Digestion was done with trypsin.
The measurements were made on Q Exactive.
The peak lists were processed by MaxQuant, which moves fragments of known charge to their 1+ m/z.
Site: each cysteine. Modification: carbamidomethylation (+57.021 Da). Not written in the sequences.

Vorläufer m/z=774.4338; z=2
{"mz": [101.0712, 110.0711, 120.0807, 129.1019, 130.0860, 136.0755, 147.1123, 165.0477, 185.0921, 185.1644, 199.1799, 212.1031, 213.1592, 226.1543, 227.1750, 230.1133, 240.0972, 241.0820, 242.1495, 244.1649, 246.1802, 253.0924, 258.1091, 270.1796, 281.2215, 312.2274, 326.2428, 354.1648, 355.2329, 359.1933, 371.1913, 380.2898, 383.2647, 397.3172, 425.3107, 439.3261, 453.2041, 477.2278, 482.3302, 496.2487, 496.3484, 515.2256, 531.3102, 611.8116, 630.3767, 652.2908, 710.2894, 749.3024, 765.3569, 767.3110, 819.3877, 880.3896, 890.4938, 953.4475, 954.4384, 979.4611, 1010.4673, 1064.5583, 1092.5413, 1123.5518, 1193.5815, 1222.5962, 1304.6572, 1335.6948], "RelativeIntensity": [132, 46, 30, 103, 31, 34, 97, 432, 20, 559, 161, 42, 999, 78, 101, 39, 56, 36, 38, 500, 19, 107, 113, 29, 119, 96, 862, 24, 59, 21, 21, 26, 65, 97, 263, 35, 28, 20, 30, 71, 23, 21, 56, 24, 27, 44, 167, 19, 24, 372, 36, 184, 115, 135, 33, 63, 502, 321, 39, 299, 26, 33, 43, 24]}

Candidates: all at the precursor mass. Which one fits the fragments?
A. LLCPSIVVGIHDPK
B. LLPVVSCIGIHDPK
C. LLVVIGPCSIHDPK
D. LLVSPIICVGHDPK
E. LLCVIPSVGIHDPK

Final answer: C, LLVVIGPCSIHDPK. Matched b and y ions: 5 for A, 5 for B, 12 for C, 7 for D and 5 for E.

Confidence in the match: confident, 99%
Fragment matches: imm(H) 110.07; y1-H2O 129.10; y1-NH3 130.09; y1 147.11; a2 199.18; y2-H2O 226.15; b2 227.18; y2 244.16; internal-VIG 270.18; internal-LVV 312.23; b3 326.24; y3 359.19; a4 397.32; b4 425.31; internal-SIHD 453.20; y8²⁺ 477.23; y4 496.25; y11²⁺ 611.81; internal-PCSIHD 710.29; y8 953.45; y9 1010.47; y10 1123.55; y12-NH3 1304.66